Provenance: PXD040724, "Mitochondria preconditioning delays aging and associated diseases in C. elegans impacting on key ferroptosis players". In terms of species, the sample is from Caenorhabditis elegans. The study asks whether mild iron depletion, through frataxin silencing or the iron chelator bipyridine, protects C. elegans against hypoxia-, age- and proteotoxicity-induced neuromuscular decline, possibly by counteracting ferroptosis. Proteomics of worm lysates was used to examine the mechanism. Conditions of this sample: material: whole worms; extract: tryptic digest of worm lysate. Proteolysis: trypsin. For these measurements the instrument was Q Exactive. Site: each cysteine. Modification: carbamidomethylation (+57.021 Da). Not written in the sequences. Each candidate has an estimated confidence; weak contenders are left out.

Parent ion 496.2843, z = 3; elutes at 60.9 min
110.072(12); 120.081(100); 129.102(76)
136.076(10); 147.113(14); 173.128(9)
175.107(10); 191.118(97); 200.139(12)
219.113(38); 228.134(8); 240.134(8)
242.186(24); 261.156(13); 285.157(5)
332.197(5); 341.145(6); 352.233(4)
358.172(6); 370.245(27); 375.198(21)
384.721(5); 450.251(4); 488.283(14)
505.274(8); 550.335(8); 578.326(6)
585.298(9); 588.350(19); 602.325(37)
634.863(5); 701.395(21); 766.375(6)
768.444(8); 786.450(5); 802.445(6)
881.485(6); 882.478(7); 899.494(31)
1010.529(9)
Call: AFLKQPTVNLNNK
ID confidence: firm
Lower-ranked matches: none found
Modifications: none
Molecular formula: C67H111N19O19
Monoisotopic mass: 1485.8304 Da
Precursor error: +0.5 ppm
Precursor neutral mass: 1485.831 Da
Stretches of unproven order: A1-F2, K4-Q5
Annotation:
* 120.081 = immonium F
* 129.102 = y(1)-18
* 147.113 = y(1)
* 191.118 = a(2)
* 200.139 = NL-28 internal
* 219.113 = b(2)
* 228.134 = NL internal
* 242.186 = LK internal
* 261.156 = y(2)
* 332.197 = b(3)
* 358.172 = y(3)-17
* 370.245 = LKQ internal
* 375.198 = y(3)
* 384.721 = b(7)-18^2
* 450.251 = y(8)^2
* 488.283 = y(4)
* 505.274 = y(9)-18^2
* 578.326 = y(10)^2
* 585.298 = y(5)-17
* 588.350 = b(5)
* 602.325 = y(5)
* 634.863 = y(11)^2
* 701.395 = y(6)
* 768.444 = b(7)-18
* 786.450 = b(7)
* 802.445 = y(7)
* 881.485 = y(8)-18
* 899.494 = y(8)
* 1010.529 = y(9)-17